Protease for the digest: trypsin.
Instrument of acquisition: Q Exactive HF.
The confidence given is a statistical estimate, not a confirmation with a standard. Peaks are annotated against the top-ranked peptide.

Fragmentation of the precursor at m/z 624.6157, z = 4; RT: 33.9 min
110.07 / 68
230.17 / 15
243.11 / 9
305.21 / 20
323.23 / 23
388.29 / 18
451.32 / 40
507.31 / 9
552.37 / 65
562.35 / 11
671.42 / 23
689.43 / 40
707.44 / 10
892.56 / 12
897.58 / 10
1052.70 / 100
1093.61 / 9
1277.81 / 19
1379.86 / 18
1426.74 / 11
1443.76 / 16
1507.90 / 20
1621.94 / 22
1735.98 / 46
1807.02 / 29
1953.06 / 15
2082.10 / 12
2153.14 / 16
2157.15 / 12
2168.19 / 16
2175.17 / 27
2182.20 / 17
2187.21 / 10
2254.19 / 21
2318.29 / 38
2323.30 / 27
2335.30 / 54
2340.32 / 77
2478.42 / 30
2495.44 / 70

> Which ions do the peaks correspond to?
451.32 y1 +K[+304.2071], 552.37 y2 +T, 689.43 y3 +H, 1443.76 y10, 507.31 b2 +[+304.2071]-TT, 1052.70 b4 +IK[+304.2071], 1277.81 b6 +PQ, 1507.90 b8 +TE, 1621.94 b9 +N, 1735.98 b10 +N, 1807.02 b11 +A, 671.42 y3-H2O, 1426.74 y10-NH3, 2495.44 precursor, 110.07 immonium H, 305.21 intact tag

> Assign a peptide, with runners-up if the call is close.
[+304.2071]-TTIK[+304.2071]PQTENNAHTK[+304.2071]
Reliability: 99%
Alternative assignments: none found